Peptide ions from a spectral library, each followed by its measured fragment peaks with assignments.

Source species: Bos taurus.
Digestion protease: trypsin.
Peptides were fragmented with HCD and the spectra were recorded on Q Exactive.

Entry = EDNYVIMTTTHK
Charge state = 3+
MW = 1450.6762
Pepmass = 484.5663
      mass  Rel. Int. annotation
   147.113       0.63        y1+
   173.128       1.00
   181.061       0.16
   185.165       0.24
   199.180       0.22
   201.123       0.20
   202.108       0.25
   213.033       0.50
   216.017       0.18
   216.040       0.37
   217.137       0.18
   227.066       0.17    b2-H2O+
   244.165       0.19
   284.170       0.20        y2+
   294.183       0.29
   341.109       0.43    b3-H2O+
   384.237       0.28
   385.222       0.16        y3+
   416.221       0.29       y7++
   425.220       0.35
   427.145       0.16
   476.177       0.18
   486.266       0.23        y4+
   497.322       0.21
   504.171       0.16    b4-H2O+
   522.183       0.17        b4+
   524.289       0.18
   558.220       0.38
   587.313       0.69        y5+
   653.337       0.19
   660.353       0.16
   700.339       0.15    y6-H2O+
   705.360       0.28
   718.357       0.81        y6+
   720.352       0.28
   741.340       0.29
   767.411       0.22
   769.355       0.55
   831.436       0.40        y7+
   854.409       0.16
Confidence: 99%